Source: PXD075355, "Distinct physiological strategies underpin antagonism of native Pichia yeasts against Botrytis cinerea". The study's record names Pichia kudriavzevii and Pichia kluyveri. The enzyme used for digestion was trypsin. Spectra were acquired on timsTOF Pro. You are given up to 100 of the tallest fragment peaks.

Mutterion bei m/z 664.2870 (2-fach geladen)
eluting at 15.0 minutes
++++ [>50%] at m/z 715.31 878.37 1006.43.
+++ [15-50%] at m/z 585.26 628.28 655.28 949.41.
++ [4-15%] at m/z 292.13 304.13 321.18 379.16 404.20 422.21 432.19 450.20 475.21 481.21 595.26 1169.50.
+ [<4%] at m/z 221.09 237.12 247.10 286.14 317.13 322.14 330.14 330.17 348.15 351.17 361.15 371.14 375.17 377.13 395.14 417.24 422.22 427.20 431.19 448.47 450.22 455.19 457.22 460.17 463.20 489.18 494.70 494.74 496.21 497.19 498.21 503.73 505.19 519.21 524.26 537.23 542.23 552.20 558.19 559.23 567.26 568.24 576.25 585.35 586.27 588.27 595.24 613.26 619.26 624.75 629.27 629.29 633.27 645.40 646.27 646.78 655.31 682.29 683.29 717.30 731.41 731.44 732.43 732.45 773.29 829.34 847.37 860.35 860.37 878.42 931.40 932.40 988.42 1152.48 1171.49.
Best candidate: GTYGAYSFC(+57.02)SSK (0.99)
Modifications: carbamidomethylation on C9 | Chemical formula: C58H82N14O20S | Error: +3.3 ppm | Intensity explained: 84% | Backbone bonds with an ion: 8 of 11 | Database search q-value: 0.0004
Peak identities:
- 321.18: y3
- 481.21: y4
- 628.28: y5
- 715.31: y6
- 878.37: y7
- 949.41: y8
- 475.21: y8++
- 1006.43: y9
- 1169.50: y10
- 585.26: y10++
- 322.14: b3
- 379.16: b4
- 450.20: b5
- 613.26: b6
- 847.37: b8
- 463.20: y4-H2O
- 860.37: y7-H2O
- 931.40: y8-H2O
- 988.42: y9-H2O
- 1152.48: y10-NH3
- 576.25: y10-H2O++
- 304.13: b3-H2O
- 361.15: b4-H2O
- 432.19: b5-H2O
- 595.26: b6-H2O
- 682.29: b7-H2O
- 829.34: b8-H2O
- 422.21: a5
- 655.28: parent-H2O++
- 221.09: internal-YG
- 292.13: internal-YGA
- 377.13: internal-SFC(+57.02)-H2O
- 395.14: internal-SFC(+57.02)
- 455.19: internal-YGAY